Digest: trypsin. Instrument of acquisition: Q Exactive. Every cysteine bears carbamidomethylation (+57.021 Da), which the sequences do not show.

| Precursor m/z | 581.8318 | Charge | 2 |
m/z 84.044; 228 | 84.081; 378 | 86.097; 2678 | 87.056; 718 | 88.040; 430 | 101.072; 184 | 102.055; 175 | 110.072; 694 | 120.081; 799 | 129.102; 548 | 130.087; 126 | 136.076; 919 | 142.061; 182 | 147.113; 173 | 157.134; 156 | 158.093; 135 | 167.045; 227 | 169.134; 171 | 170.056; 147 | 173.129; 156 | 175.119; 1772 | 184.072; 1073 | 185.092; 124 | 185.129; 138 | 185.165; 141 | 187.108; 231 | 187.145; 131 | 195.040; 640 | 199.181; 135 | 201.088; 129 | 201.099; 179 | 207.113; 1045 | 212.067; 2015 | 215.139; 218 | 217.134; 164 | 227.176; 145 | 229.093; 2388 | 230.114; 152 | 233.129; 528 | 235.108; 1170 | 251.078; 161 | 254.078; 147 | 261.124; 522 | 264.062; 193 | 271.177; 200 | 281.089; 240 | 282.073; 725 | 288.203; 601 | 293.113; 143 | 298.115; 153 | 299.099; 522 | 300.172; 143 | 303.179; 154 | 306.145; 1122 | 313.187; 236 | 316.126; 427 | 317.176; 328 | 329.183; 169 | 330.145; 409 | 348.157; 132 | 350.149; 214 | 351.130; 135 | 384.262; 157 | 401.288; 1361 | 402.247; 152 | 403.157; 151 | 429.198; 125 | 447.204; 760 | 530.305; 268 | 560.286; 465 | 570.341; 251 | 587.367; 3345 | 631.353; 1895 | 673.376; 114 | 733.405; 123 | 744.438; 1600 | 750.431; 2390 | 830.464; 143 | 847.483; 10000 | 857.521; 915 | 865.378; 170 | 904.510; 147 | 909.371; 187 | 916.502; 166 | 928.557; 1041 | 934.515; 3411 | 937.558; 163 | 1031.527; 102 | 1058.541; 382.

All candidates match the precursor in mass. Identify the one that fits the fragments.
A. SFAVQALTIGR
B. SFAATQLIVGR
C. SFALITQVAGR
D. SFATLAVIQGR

SFALITQVAGR, labeled C.

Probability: 0.99
Interpreted peaks: 84.04 Q-NH3 immonium, 86.10 L/I immonium, 101.07 Q immonium, 120.08 F immonium, 158.09 y1-NH3, 175.12 y1, 207.11 a2, 235.11 b2, 303.18 y3, 306.15 b3, 329.18 int(TQV), 402.25 y4, 530.31 y5, 631.35 y6, 744.44 y7, 857.52 y8, 928.56 y9
Likely also present: NNSPYWLIR [z=2] - 229.09 b2, 288.20 y2, 316.13 b3, 401.29 y3, 587.37 y4, 750.43 y5, 847.48 y6, 934.52 y7